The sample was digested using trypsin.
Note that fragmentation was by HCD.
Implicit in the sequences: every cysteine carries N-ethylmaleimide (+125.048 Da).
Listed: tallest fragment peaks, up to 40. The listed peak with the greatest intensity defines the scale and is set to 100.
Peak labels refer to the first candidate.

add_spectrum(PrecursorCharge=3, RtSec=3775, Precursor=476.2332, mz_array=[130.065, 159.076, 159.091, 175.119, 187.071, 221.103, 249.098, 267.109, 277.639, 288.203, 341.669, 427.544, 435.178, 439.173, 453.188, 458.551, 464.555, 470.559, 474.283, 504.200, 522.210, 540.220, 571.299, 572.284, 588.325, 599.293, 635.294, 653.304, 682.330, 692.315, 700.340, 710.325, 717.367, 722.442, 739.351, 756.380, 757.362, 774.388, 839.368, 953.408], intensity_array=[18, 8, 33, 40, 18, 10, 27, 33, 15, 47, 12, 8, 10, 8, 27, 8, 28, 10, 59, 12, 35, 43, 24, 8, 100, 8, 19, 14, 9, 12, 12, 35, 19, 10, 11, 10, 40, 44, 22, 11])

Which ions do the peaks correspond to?
175.119 y1 +R; 288.203 y2 +I; 474.283 y3 +W; 588.325 y4 +N; 717.367 y5 +E; 774.388 y6 +G; 267.109 b2 +EH; 453.188 b3 +W; 540.220 b4 +S; 653.304 b5 +L; 710.325 b6 +G; 839.368 b7 +E; 953.408 b8 +N; 571.299 y4-NH3; 700.340 y5-NH3; 756.380 y6-H2O; 757.362 y6-NH3; 572.284 y9-NH3++; 249.098 b2-H2O; 435.178 b3-H2O; 522.210 b4-H2O; 635.294 b5-H2O; 692.315 b6-H2O; 682.330 a6; 470.559 parent-NH3+++; 159.076 GE-CO internal; 187.071 GE internal; 159.091 W immonium

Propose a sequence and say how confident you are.
EHWSLGENWIR
Match confidence: 99%